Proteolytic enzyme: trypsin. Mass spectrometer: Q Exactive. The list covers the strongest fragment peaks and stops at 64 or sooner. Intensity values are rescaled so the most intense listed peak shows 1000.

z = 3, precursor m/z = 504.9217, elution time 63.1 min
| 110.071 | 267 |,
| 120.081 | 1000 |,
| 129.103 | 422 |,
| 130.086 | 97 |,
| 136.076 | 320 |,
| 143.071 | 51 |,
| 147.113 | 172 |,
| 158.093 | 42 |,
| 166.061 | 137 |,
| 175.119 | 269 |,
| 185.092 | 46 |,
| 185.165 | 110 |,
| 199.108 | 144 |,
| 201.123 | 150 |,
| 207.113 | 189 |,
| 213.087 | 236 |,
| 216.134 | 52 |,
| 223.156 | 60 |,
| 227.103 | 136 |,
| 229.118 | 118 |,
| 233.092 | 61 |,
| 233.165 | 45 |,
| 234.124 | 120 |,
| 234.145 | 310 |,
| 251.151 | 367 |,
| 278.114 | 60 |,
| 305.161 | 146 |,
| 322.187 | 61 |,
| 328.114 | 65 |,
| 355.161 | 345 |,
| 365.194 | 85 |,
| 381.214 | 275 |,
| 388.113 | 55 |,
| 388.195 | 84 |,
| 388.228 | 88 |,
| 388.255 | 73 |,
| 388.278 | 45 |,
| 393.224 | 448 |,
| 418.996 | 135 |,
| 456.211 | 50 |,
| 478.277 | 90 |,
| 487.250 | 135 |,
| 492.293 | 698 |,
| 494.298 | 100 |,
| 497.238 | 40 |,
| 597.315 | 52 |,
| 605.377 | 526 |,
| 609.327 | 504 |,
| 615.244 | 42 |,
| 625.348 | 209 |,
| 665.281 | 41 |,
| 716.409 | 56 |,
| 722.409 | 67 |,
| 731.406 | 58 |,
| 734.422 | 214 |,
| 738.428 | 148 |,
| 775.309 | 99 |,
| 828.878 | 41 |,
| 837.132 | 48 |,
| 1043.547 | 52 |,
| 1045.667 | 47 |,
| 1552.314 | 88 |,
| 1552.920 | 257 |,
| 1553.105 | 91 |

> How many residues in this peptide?
Number of residues: 12.

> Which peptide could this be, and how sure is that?
YNPEQFEIVAFR (secure)

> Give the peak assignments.
120.08: F immonium, 136.08: Y immonium, 158.09: y1-NH3, 175.12: y1, 199.11: internal PE-CO, 227.10: internal PE, 278.11: b2, 305.16: y2-NH3, 322.19: y2, 355.16: internal PEQ, 393.22: y3, 492.29: y4, 605.38: y5, 615.24: b5-NH3, 716.41: y6-H2O, 734.42: y6
Further peaks fit a co-eluting peptide: LHGGIFIKDPDVIDIFSK, 4+, precursor 504.28. Ions: 147.11: y1, 234.15: y2, 251.15: b2, 365.19: b4, 381.21: y3, 478.28: b5, 494.30: y4, 609.33: y5, 625.35: b6, 722.41: y6, 738.43: b7